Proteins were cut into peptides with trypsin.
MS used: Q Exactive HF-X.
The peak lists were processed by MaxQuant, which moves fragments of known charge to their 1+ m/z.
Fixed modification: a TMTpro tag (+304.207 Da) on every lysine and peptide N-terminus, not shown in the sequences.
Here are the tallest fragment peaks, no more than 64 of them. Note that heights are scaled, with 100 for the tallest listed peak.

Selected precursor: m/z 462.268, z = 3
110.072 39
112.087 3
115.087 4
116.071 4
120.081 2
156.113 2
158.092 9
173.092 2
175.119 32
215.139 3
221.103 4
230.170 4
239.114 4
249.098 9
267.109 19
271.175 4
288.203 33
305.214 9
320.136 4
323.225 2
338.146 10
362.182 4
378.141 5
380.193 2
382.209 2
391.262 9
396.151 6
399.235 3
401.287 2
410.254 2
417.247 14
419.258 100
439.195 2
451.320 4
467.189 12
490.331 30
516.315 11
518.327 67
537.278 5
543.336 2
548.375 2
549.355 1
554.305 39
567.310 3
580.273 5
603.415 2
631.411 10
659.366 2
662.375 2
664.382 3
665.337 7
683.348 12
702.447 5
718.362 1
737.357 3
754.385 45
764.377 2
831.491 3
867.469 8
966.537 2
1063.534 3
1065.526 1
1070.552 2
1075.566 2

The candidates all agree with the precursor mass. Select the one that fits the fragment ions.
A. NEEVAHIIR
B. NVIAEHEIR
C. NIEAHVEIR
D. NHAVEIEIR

Answer: B
Matched b and y ions per candidate: 5 for A, 13 for B, 6 for C and 6 for D.

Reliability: 0.99
Labelled peaks: immonium H 110.072; immonium R-NH3 112.087; y1-NH3 158.092; y1 175.119; EH-CO internal 239.114; EH-H2O internal 249.098; EH internal 267.109; y2-NH3 271.175; y2 288.203; tag ion 305.214; AEH-H2O internal 320.136; AEH internal 338.146; HEI-H2O internal 362.182; EHE-H2O internal 378.141; HEI internal 380.193; a1 391.262; EHE internal 396.151; y3-H2O 399.235; y3 417.247; b1 419.258; AEHE internal 467.189; a2 490.331; b2 518.327; y4-NH3 537.278; y4 554.305; a3 603.415; b3 631.411; y5-H2O 665.337; y5 683.348; b4 702.447; y6-NH3 737.357; y6 754.385; b5 831.491; y7 867.469; y8 966.537